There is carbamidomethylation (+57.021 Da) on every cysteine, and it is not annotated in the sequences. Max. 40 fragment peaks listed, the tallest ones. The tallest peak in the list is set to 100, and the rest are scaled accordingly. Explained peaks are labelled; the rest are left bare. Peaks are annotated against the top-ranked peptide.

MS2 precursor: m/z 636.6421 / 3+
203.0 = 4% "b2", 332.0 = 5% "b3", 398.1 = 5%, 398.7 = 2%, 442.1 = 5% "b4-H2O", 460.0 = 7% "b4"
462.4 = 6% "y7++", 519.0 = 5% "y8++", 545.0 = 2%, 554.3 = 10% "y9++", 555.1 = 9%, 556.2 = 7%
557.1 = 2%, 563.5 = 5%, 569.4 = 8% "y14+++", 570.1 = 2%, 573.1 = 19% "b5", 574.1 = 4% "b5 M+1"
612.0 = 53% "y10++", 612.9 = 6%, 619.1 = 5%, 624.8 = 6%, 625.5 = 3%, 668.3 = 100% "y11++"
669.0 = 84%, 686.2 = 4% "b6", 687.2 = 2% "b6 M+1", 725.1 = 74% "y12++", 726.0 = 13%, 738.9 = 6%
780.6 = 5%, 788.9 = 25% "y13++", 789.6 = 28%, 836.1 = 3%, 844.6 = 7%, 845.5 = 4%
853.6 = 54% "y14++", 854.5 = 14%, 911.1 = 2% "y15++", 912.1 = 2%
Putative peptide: SDEQIIDALQGEYRDR
Probability correct: 0.99
Formula: C79H126N24O31
Calculated mass: 1906.9021 Da
Error: +1.2 ppm
Cleavages seen: 9 of 15
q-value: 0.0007
Residues whose order the peaks leave open: Q10-R16

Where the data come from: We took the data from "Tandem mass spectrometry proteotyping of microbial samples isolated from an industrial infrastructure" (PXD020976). The proteins underwent trypsin digestion. Data acquired on LTQ Orbitrap. The fragment scans are low resolution (about ±0.5 m/z).